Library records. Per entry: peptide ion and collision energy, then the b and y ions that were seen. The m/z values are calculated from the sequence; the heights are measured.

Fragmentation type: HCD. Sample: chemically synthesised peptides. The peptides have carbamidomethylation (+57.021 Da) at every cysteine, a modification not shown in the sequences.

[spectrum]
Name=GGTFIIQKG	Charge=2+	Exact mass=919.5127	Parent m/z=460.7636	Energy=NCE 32
806.477 -- 10 (y7)
705.429 -- 210 (y6)
558.361 -- 559 (y5)
476.250 -- 50 (b5)
445.277 -- 689 (y4)
423.248 -- 90 (b8^2+)
363.166 -- 110 (b4)
353.218 -- 70 (y6^2+)
332.193 -- 360 (y3)
279.684 -- 20 (y5^2+)
216.098 -- 290 (b3)
204.134 -- 999 (y2)
115.050 -- 50 (b2)

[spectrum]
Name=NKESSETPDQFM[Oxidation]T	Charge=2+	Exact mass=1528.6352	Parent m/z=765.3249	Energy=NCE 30
1263.549 -- 330 (b11)
1116.480 -- 430 (b10)
988.422 -- 210 (b9)
855.355 -- 280 (y7)
776.342 -- 849 (b7)
754.308 -- 999 (y6)
705.796 -- 90 (b12^2+)
675.294 -- 310 (b6)
632.278 -- 130 (b11^2+)
558.744 -- 170 (b10^2+)
546.252 -- 120 (b5)
542.228 -- 80 (y4)
459.220 -- 200 (b4)
414.169 -- 310 (y3)
372.188 -- 200 (b3)
267.101 -- 769 (y2)
243.145 -- 210 (b2)
120.066 -- 40 (y1)

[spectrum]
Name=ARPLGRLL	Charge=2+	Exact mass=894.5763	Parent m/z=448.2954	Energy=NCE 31
668.445 -- 999 (y6)
651.405 -- 52 (b6)
571.393 -- 94 (y5)
458.309 -- 73 (y4)
382.748 -- 52 (b7^2+)
334.726 -- 219 (y6^2+)
326.206 -- 156 (b6^2+)
245.186 -- 62 (y2)
228.146 -- 229 (b2)
132.102 -- 114 (y1)

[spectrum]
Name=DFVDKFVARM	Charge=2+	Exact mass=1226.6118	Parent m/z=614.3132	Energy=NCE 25
965.524 -- 450 (y8)
866.455 -- 500 (y7)
751.428 -- 350 (y6)
623.333 -- 609 (y5)
556.800 -- 759 (y9^2+)
539.788 -- 350 (b9^2+)
483.265 -- 539 (y8^2+)
477.198 -- 190 (b4)
476.265 -- 240 (y4)
433.731 -- 200 (y7^2+)
377.197 -- 120 (y3)
376.218 -- 70 (y6^2+)
362.171 -- 220 (b3)
263.103 -- 999 (b2)
150.058 -- 160 (y1)

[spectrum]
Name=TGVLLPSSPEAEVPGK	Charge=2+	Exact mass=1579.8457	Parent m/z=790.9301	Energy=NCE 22
1323.715 -- 20 (y13)
1280.673 -- 70 (b13)
1210.631 -- 80 (y12)
1181.605 -- 10 (b12)
1097.547 -- 999 (y11)
1000.495 -- 20 (y10)
913.463 -- 20 (y9)
826.430 -- 50 (y8)
755.430 -- 20 (b8)
662.361 -- 20 (y13^2+)
605.819 -- 60 (y12^2+)
581.366 -- 20 (b6)
549.277 -- 100 (y11^2+)
484.313 -- 589 (b5)
400.255 -- 30 (y4)
371.229 -- 300 (b4)
301.187 -- 200 (y3)
258.145 -- 120 (b3)

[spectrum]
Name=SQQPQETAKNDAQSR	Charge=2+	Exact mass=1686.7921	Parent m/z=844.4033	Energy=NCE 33
1472.709 -- 30 (y13)
1344.650 -- 549 (y12)
1247.597 -- 70 (y11)
1227.560 -- 30 (b11)
1119.539 -- 150 (y10)
990.496 -- 240 (y9)
889.449 -- 170 (y8)
818.411 -- 140 (y7)
799.358 -- 10 (b7)
736.858 -- 70 (y13^2+)
698.310 -- 20 (b6)
690.317 -- 170 (y6)
672.829 -- 999 (y12^2+)
624.302 -- 40 (y11^2+)
576.274 -- 50 (y5)
560.273 -- 10 (y10^2+)
461.247 -- 220 (y4)
390.210 -- 20 (y3)
344.156 -- 180 (b3)
262.151 -- 40 (y2)
216.098 -- 360 (b2)
175.119 -- 40 (y1)

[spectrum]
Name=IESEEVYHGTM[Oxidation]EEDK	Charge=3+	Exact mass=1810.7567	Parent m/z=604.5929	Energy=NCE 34
1353.563 -- 40 (y11)
1224.520 -- 60 (y10)
1125.452 -- 519 (y9)
962.388 -- 679 (y8)
849.844 -- 380 (y14^2+)
825.329 -- 799 (y7)
785.322 -- 999 (y13^2+)
768.308 -- 50 (y6)
741.806 -- 100 (y12^2+)
677.285 -- 170 (y11^2+)
667.260 -- 50 (y5)
612.764 -- 210 (y10^2+)
563.229 -- 220 (y9^2+)
520.225 -- 180 (y4)
481.698 -- 280 (y8^2+)
391.182 -- 160 (y3)
330.166 -- 40 (b3)
262.140 -- 639 (y2)
243.134 -- 819 (b2)
147.113 -- 430 (y1)

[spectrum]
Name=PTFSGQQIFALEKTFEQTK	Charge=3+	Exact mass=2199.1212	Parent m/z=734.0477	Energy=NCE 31
1582.848 -- 49 (y13)
1454.789 -- 122 (y12)
1341.705 -- 439 (y11)
1319.663 -- 24 (b12)
1194.636 -- 317 (y10)
1190.620 -- 49 (b11)
1123.599 -- 268 (y9)
1077.536 -- 97 (b10)
1052.042 -- 609 (y18^2+)
1010.515 -- 341 (y8)
1006.499 -- 73 (b9)
1001.518 -- 999 (y17^2+)
976.991 -- 49 (b17^2+)
927.983 -- 731 (y16^2+)
884.467 -- 414 (y15^2+)
881.473 -- 317 (y7)
859.431 -- 244 (b8)
855.957 -- 49 (y14^2+)
848.441 -- 49 (b15^2+)
791.927 -- 195 (y13^2+)
774.906 -- 24 (b14^2+)
753.378 -- 439 (y6)
746.347 -- 341 (b7)
727.898 -- 97 (y12^2+)
671.356 -- 195 (y11^2+)
652.330 -- 244 (y5)
618.288 -- 122 (b6)
597.822 -- 122 (y10^2+)
562.303 -- 97 (y9^2+)
505.761 -- 49 (y8^2+)
505.262 -- 146 (y4)
490.230 -- 49 (b5)
441.240 -- 122 (y7^2+)
433.208 -- 122 (b4)
376.219 -- 146 (y3)
346.176 -- 97 (b3)
248.160 -- 244 (y2)
199.108 -- 877 (b2)
147.113 -- 292 (y1)

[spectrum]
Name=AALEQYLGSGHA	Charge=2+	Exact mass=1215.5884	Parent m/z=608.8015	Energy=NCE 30
1074.521 -- 200 (y10)
961.437 -- 629 (y9)
832.395 -- 470 (y8)
704.336 -- 789 (y7)
676.330 -- 60 (b6)
541.273 -- 649 (y6)
537.764 -- 40 (y10^2+)
513.267 -- 60 (b5)
428.189 -- 999 (y5)
416.701 -- 70 (y8^2+)
385.208 -- 170 (b4)
371.167 -- 120 (y4)
284.135 -- 160 (y3)
256.166 -- 400 (b3)
227.114 -- 190 (y2)
143.081 -- 300 (b2)